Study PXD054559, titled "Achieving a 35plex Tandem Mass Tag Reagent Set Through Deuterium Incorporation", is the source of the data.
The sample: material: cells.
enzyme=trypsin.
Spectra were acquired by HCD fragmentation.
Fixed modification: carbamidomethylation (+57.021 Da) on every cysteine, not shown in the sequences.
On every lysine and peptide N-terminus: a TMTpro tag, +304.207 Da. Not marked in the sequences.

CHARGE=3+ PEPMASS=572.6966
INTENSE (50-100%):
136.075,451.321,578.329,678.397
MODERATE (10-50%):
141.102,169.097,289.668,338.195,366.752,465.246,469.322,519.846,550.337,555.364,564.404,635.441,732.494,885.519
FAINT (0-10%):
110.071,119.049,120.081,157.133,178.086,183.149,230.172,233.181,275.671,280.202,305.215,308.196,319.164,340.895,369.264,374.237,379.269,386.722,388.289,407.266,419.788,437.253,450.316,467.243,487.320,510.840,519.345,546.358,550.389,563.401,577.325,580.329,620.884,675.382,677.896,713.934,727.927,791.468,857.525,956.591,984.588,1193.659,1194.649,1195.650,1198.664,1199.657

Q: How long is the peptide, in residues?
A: The peptide is 10 residues long.

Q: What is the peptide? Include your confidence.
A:
  CLPPLVPAIK | 0.99

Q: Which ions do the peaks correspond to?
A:
- int PA-CO, 141.102
- int PA, 169.097
- intact tag, 305.215
- int LPP, 308.196
- y4++, 366.752
- int PPLV, 407.266
- a1, 437.253
- y1, 451.321
- b1, 465.246
- a2, 550.337
- y2, 564.404
- b2, 578.329
- y3, 635.441
- b3, 675.382
- y4, 732.494
- a5, 857.525
- b5, 885.519
- a6, 956.591
- b6, 984.588

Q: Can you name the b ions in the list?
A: b1, b2, b3, b5 and b6.

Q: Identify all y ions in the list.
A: y1, y2, y3 and y4.

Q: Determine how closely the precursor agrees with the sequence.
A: Expected m/z 572.6961; deviation +0.9 ppm.

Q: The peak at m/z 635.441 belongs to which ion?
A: What appears at m/z 635.441 is y3, namely the last 3 residues (AIK), charge 1+.